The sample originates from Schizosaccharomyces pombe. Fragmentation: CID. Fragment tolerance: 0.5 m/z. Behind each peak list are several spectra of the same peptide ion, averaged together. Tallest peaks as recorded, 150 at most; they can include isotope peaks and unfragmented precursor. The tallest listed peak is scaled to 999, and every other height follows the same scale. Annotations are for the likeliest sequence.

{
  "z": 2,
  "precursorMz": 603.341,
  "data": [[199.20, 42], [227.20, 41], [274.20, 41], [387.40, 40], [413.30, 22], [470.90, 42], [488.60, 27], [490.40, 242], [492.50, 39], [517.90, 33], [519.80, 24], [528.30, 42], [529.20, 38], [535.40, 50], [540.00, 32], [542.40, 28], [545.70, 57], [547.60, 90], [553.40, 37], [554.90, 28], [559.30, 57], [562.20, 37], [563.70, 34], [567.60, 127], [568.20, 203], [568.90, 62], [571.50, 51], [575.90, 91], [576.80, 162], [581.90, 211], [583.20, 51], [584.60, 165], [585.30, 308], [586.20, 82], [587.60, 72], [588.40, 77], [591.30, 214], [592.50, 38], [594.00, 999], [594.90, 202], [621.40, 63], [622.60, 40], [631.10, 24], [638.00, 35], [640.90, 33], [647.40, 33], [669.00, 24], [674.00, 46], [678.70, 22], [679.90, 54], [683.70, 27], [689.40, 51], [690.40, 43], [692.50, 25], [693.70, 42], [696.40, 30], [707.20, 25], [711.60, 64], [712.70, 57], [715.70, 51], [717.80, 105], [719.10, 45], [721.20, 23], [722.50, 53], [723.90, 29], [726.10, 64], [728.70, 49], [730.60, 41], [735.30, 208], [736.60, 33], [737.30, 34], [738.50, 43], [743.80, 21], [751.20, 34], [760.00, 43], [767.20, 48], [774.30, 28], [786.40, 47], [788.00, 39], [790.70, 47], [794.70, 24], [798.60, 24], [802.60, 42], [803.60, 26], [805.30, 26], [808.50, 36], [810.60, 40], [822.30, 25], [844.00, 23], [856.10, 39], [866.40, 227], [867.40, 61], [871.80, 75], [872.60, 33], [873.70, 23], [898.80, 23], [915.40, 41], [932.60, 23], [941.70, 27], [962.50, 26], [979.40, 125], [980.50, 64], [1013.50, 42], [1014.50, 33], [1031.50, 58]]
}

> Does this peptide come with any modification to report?
Yes, the peptide is modified: oxidation on M7.

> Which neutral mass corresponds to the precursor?
Taking the proton mass 1.00728 off the m/z and then multiplying by 2 gives 1204.667 Da.

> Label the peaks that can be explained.
y2 274.20, y5 621.40, y6 735.30, y7 866.40, y8 979.40, y8^2 490.40, b2 227.20, b5 585.30, b9 1031.50, b5-NH3 568.20, b8-NH3 915.40, b9-H2O 1013.50, a2 199.20, precursor-H2O^2 594.00, b5 M+1 586.20, y7 M+1 867.40, y8 M+1 980.50

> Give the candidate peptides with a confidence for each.
LLIMNSM[+15.9949]LVR (almost certain, 99%)

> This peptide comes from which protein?
Translocation protein sec62 (sec62, O13787), residues 83 to 92.